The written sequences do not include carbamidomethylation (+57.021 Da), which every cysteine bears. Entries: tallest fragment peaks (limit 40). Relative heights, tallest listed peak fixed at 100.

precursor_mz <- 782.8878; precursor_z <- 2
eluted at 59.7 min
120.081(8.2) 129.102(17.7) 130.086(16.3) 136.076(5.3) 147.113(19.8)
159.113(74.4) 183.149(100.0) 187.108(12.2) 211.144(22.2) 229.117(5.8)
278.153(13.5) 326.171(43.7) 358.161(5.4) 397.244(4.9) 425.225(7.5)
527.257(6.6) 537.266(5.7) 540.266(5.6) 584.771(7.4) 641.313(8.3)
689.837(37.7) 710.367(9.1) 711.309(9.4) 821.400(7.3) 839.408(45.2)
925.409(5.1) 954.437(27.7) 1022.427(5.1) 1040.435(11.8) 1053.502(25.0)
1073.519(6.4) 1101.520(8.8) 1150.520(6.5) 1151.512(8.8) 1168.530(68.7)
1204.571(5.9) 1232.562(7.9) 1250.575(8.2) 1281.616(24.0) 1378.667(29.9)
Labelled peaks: 147.113 is y1 +K, 278.153 is y2 +M, 425.225 is y3 +F, 710.367 is y5 +RE, 839.408 is y6 +E, 954.437 is y7 +D, 1053.502 is y8 +V, 527.257 is y8++, 1168.530 is y9 +D, 584.771 is y9++, 1281.616 is y10 +I, 641.313 is y10++, 1378.667 is y11 +P, 689.837 is y11++, 187.108 is b2 +SV, 397.244 is b4 +PI, 129.102 is y1-H2O, 130.086 is y1-NH3, 821.400 is y6-H2O, 1150.520 is y9-H2O, 1151.512 is y9-NH3, 159.113 is a2, 183.149 is internal-PI-CO, 211.144 is internal-PI, 229.117 is internal-ID, 326.171 is internal-PID, 540.266 is internal-PIDVD, 120.081 is imm(F)
Leading candidate: SVPIDVDEREFMK
Est. probability: 99%
Next best: none found
Theoretical neutral mass: 1563.7603 Da; Error: +0.5 ppm; Explained intensity: 89%; Backbone bonds with an ion: 10 of 12; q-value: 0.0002; From protein: Large ribosomal subunit protein bL25 (rplY, Q73N16); Protein's organism: Treponema denticola; Measured neutral mass: 1563.761 Da; Order not fixed by the main ion series: S1-V2, R9-E10

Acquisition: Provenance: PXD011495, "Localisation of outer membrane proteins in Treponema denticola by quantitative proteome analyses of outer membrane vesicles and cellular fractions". The biological source of the sample is Treponema denticola ATCC 35405. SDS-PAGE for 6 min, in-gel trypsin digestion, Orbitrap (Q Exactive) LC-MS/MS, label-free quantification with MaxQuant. Experimental condition: strain: ATCC 35405. Proteolysis: trypsin. Recorded on Q Exactive.